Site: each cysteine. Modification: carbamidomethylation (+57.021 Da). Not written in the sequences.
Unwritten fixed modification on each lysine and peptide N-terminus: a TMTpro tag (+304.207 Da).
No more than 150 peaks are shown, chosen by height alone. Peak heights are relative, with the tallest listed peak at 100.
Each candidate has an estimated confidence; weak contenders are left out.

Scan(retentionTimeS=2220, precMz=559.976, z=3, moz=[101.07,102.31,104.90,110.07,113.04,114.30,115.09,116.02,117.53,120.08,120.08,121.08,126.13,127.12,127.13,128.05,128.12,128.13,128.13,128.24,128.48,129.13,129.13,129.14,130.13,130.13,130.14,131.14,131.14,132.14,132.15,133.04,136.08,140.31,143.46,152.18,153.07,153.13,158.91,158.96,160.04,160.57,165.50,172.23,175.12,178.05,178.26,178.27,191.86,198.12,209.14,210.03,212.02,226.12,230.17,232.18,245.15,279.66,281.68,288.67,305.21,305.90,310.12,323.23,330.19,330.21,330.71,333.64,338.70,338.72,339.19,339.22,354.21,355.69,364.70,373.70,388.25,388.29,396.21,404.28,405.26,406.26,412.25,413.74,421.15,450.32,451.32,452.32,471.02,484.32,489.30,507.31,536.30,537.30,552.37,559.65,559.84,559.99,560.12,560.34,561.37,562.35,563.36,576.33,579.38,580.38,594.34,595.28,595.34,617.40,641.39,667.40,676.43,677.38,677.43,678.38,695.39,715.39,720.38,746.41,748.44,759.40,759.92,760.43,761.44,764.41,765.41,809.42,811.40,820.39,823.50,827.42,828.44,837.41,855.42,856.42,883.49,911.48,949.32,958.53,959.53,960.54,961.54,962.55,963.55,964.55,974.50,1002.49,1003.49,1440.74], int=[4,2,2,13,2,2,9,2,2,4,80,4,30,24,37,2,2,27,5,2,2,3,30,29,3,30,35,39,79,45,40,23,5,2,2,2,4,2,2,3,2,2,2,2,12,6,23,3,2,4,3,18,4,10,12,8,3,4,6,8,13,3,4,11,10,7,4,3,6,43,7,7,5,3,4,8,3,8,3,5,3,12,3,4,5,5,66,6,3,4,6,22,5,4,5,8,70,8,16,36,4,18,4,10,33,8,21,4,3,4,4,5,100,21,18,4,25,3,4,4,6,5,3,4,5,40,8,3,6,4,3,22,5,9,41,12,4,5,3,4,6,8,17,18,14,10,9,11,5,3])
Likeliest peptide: TTSTCFPQK
Estimated confidence: high, 99%
Not ruled out: none close
Modified residues: only the fixed ones
Molecular formula: C61[13C]14H122N14[15N]4O22S
Intensity explained: 64%
Backbone bonds with an ion: 8 of 8
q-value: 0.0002
Protein's organism: Mus musculus
Precursor neutral mass: 1676.906 Da
Order not fixed by the main ion series: none
Peak assignments:
ion	m/z
y1	451.32
y2	579.38
y3	676.43
y3(2+)	338.72
y4	823.50
y4(2+)	412.25
b1	406.26
b2	507.31
b3	594.34
b4	695.39
b5	855.42
b6	1002.49
y2-18	561.37
y2-17	562.35
y2-17(2+)	281.68
y3-17(2+)	330.21
b2-18	489.30
b3-18	576.33
b4-18	677.38
b5-18	837.41
a4	667.40
a5	827.42
a6	974.50
internal-PQ-28	198.12
internal-PQ	226.12
Q immonium	101.07
F immonium	120.08
C(cam) immonium	133.04
tag ion	305.21
tag reporter	126.13
tag reporter	127.12
tag reporter	127.13
tag reporter	128.12
tag reporter	128.13
tag reporter	128.13
tag reporter	129.13
tag reporter	129.13
tag reporter	129.14
tag reporter	130.13
tag reporter	130.13
tag reporter	130.14
tag reporter	131.14
tag reporter	131.14
tag reporter	132.14
tag reporter	132.15
F immonium+i	121.08
y3-17(2+)+i	330.71
y3(2+)+i	339.22
y1+i	452.32
y2-17+i	563.36
b3+i	595.34
y3+i	677.43
b4-18+i	678.38
b5+i	856.42
b6+i	1003.49

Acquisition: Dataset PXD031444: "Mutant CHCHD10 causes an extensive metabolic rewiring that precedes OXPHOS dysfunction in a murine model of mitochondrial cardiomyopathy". The sample is from Mus musculus. The sample: material: heart. The digestion used trypsin. Instrument: Orbitrap Fusion Lumos (fragmentation by HCD).